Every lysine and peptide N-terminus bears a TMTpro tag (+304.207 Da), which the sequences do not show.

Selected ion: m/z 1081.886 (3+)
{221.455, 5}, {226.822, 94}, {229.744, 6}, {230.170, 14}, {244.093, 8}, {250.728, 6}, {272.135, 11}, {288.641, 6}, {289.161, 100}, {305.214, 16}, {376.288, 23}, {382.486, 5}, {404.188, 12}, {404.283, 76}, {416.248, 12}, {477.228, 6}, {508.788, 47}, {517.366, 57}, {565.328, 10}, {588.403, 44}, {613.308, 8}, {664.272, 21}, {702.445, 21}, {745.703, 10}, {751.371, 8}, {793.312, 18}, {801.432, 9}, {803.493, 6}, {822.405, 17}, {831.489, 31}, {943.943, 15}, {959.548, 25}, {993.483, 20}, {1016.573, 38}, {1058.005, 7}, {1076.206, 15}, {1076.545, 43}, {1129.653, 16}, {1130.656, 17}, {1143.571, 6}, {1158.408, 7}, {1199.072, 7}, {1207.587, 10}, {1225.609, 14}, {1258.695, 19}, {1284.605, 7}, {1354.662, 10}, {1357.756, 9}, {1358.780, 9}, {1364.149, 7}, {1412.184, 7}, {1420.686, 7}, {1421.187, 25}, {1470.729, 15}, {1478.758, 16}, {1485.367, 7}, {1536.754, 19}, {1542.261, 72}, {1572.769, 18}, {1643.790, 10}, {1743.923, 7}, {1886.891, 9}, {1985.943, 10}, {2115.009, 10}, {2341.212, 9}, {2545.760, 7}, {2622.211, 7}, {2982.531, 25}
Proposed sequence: VIANEQGIEVNEAAFEKEMEDNR (prob. 0.99)
Bonds covered: 19 of 22
Source protein: Alanine--tRNA ligase (alaS, P61698)
Residues: 418-440
Organism: Bdellovibrio bacteriovorus
Peaks accounted for: 289.161: y2 | 404.283: b1 | 517.366: b2 | 588.403: b3 | 1076.545: precursor-NH3³⁺ iso1 | 1016.573: b7 | 831.489: b5 | 959.548: b6 | 376.288: a1 | 664.272: y5 | 702.445: b4 | 993.483: y14²⁺ | 1258.695: b9 | 793.312: y6 | 1572.769: y10 | 822.405: y11²⁺ | 1130.656: b8 iso1 | 305.214: whole tag | 1129.653: b8 | 1076.206: precursor-NH3³⁺ | 943.943: y13²⁺ | 1225.609: y7 | 404.188: y3 | 272.135: y2-NH3 | 1643.790: y11 | 1354.662: y8 | 1207.587: y7-H2O | 2115.009: y15 | 1985.943: y14 | 1357.756: b10 | 1886.891: y13 | 244.093: NE internal | 613.308: y7²⁺ | 751.371: y9²⁺ | 1412.184: y22-NH3²⁺ | 1058.005: y15²⁺ | 1364.149: y21²⁺ | 1420.686: y22²⁺ | 803.493: a5

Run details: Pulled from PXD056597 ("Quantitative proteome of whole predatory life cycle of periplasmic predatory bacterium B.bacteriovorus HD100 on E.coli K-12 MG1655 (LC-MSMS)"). The sample comes from Bdellovibrio bacteriovorus HD100. Experimental condition: strain: HD100 and K-12 MG1655; material: cell pellet; genotype: wild type; medium: Ca/HEPES buffer. The proteins had been digested by trypsin. The peptides were measured on Orbitrap Fusion Lumos.